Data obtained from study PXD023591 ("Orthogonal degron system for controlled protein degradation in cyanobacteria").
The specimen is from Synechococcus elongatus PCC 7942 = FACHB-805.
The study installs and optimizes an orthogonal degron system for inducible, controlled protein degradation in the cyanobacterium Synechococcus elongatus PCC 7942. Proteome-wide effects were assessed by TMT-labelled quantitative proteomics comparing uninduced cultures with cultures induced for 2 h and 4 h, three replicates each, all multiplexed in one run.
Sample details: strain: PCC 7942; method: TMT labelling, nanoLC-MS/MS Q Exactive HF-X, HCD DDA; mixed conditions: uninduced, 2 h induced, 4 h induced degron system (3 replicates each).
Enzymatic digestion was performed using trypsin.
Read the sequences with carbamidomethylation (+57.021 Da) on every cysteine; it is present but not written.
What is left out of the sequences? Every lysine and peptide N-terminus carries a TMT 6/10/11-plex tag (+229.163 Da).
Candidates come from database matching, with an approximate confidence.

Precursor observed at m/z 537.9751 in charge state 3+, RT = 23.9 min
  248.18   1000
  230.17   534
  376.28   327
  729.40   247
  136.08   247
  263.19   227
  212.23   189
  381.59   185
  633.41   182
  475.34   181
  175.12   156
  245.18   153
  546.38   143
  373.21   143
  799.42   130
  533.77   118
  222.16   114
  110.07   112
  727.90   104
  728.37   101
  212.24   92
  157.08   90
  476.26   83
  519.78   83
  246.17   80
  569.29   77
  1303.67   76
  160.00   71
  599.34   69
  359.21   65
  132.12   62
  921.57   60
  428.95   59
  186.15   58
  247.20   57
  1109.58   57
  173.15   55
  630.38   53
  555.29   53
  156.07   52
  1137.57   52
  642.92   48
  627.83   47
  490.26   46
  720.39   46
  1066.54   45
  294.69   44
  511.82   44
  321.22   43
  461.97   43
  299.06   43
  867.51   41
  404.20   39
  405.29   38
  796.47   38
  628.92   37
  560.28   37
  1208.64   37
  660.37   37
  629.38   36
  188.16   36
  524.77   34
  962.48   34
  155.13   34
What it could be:
  TREEAYSAVK (99%)
Theoretical neutral mass: 1610.9034 Da
Mass error: +0.1 ppm
Share of listed intensity explained: 38%
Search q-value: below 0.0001
Protein: Carboxyl-terminal-processing protease (Synpcc7942_0712, Q31QC5)
Neutral mass: 1610.903 Da
Peak identities: {"376.28": "y1 +K", "475.34": "y2 +V", "546.38": "y3 +A", "633.41": "y4 +S", "796.47": "y5 +Y", "867.51": "y6 +A", "373.21": "b4^2", "490.26": "b6^2 +AY", "1066.54": "b7 +S", "533.77": "b7^2", "1137.57": "b8 +A", "569.29": "b8^2", "599.34": "b3-NH3", "728.37": "b4-NH3", "799.42": "b5-NH3", "962.48": "b6-NH3", "524.77": "b7-H2O^2", "560.28": "b8-H2O^2", "1109.58": "a8", "136.08": "imm(Y)", "230.17": "intact tag"}